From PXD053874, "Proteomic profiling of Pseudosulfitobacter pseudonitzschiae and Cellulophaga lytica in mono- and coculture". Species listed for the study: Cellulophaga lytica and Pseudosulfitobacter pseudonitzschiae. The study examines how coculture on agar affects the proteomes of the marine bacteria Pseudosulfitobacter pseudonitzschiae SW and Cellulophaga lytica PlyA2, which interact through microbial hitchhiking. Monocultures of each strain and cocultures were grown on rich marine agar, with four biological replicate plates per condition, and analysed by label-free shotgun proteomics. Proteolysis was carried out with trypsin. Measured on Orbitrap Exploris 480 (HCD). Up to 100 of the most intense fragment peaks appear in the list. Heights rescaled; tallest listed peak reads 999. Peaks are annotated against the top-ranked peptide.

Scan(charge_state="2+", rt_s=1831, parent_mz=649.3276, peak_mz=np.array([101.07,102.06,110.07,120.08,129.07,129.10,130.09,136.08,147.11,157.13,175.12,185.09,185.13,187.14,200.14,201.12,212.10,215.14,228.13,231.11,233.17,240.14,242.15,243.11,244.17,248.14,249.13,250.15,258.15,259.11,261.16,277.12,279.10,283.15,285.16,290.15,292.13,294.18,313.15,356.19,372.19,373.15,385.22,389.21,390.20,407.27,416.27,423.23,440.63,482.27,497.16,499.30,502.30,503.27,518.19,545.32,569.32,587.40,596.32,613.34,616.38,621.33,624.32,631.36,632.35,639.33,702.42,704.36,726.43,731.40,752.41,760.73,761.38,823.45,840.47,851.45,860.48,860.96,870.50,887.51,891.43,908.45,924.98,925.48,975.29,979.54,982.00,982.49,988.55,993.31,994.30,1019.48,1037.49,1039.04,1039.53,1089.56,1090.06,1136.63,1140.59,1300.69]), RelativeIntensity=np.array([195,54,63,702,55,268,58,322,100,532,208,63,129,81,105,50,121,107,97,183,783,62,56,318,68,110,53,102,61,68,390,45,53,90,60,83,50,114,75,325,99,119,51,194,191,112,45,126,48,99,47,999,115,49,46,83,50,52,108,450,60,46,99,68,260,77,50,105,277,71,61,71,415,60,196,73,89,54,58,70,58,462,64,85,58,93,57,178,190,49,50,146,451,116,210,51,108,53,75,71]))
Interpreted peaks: 147.11: y1 +K | 389.21: y3 +NQ | 502.30: y4 +I | 704.36: y6 +SD | 761.38: y7 +G | 908.45: y8 +F | 1037.49: y9 +E | 261.16: b2 +FL | 390.20: b3 +E | 129.10: y1-H2O | 130.09: y1-NH3 | 258.15: y2-NH3 | 1019.48: y9-H2O | 372.19: b3-H2O | 891.43: b8-H2O | 233.17: a2 | 292.13: int FGS | 356.19: int INQ | 101.07: immonium Q | 102.06: immonium E | 120.08: immonium F
Top candidate: FLEFGSDINQK (0.99)
Modified residues: none
Error: +4.3 ppm
Share of listed intensity explained: 36%
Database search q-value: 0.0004
Protein: Ankyrin (Celly_0625, F0RB58)
Organism: Cellulophaga lytica
Stretches of unproven order: F1-L2, S6-D7, N9-Q10